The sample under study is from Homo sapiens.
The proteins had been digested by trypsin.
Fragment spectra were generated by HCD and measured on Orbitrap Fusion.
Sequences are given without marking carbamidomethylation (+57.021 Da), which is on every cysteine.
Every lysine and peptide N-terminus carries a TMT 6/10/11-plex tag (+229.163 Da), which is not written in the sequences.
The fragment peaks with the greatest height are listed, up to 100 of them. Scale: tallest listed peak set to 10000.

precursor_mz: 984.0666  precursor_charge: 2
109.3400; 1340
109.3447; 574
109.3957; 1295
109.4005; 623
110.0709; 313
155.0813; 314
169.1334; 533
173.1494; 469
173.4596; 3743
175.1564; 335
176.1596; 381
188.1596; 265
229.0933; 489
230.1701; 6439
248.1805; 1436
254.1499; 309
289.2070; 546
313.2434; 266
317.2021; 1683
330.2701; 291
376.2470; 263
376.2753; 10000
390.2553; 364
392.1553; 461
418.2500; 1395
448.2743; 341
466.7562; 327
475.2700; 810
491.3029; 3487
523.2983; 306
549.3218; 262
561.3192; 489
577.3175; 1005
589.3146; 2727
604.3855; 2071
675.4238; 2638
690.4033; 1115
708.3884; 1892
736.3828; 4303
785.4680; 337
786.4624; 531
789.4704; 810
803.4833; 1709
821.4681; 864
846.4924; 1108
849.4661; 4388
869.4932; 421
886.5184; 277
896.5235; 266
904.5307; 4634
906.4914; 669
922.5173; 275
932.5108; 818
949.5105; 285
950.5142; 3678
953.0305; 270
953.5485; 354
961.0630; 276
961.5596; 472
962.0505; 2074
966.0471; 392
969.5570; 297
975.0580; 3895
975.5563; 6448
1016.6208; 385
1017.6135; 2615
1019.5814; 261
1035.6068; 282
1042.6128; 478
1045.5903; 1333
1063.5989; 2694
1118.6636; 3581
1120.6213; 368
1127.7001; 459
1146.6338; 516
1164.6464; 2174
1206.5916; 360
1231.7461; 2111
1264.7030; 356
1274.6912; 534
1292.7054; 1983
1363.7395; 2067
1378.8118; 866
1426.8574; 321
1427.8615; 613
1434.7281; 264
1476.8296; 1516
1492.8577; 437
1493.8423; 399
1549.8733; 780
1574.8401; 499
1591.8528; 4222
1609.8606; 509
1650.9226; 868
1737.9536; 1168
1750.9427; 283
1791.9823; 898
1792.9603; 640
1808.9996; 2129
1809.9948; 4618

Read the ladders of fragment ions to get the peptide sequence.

The precursor at m/z 984.0666 with charge 2+ has a neutral mass of 1966.119 Da.

In the y series, reading runs from the C-terminus and begins at water plus a proton (19.018):
y1 376.2753: +357.2575 = K(+229.16)
y2 491.3029: +115.0276 = D
y3 604.3855: +113.0826 = L/I
y4 675.4238: +71.0383 = A
y5 803.4833: +128.0595 = Q
y6 904.5307: +101.0474 = T
y7 1017.6135: +113.0828 = L/I
y8 1118.6636: +101.0501 = T
y9 1231.7461: +113.0825 = L/I
y10 1378.8118: +147.0657 = F
y11 1492.8577: +114.0459 = N
y12 1549.8733: +57.0156 = G
y13 1650.9226: +101.0493 = T
Intact peptide (MH+) less the final y ion: 316.20 = S with the terminal +229.16

From the N-terminus, the b series, with one proton (1.007) as its origin:
b1 317.2021: +316.1948 = S with the terminal +229.16
b2 418.2500: +101.0479 = T
b3 475.2700: +57.0200 = G
b4 589.3146: +114.0446 = N
b5 736.3828: +147.0682 = F
b6 849.4661: +113.0833 = L/I
b7 950.5142: +101.0481 = T
b8 1063.5989: +113.0847 = L/I
b9 1164.6464: +101.0475 = T
b10 1292.7054: +128.0590 = Q
b11 1363.7395: +71.0341 = A
b12 1476.8296: +113.0901 = L/I
b13 1591.8528: +115.0232 = D
Beyond the last b ion, up to the whole peptide (MH+, less water): 357.26 = K(+229.16)

This spectrum was matched to STGNFLTLTQAIDK, which has a computed mass of 1966.114 Da. Telling L from I takes more than these masses.

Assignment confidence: 99%
Assignments: 376.2753 [y1]; 975.5563 [prec-NH3++]; 230.1701 [tag ion]; 904.5307 [y6]; 849.4661 [b6]; 736.3828 [b5]; 1591.8528 [b13]; 975.0580 [prec-H2O++]; 950.5142 [b7]; 1118.6636 [y8]; 491.3029 [y2]; 589.3146 [b4]; 1063.5989 [b8]; 675.4238 [y4]; 1017.6135 [y7]; 1164.6464 [b9]; 1231.7461 [y9]; 604.3855 [y3]; 1363.7395 [b11]; 1292.7054 [b10]; 708.3884 [a5]; 803.4833 [y5]; 317.2021 [b1]; 1476.8296 [b12]; 418.2500 [b2]; 1045.5903 [b8-H2O]; 1650.9226 [y13]; 1378.8118 [y10]; 821.4681 [a6]; 932.5108 [b7-H2O]; 475.2700 [b3]; 1549.8733 [y12]; 289.2070 [a1]; 1274.6912 [b10-H2O]; 786.4624 [y5-NH3]; 1146.6338 [b9-H2O]; 1574.8401 [b13-NH3]; 561.3192 [a4]; 1492.8577 [y11]; 390.2553 [a2]; 1264.7030 [a10]; 785.4680 [y5-H2O]; 1035.6068 [a8]; 886.5184 [y6-H2O]; 922.5173 [a7]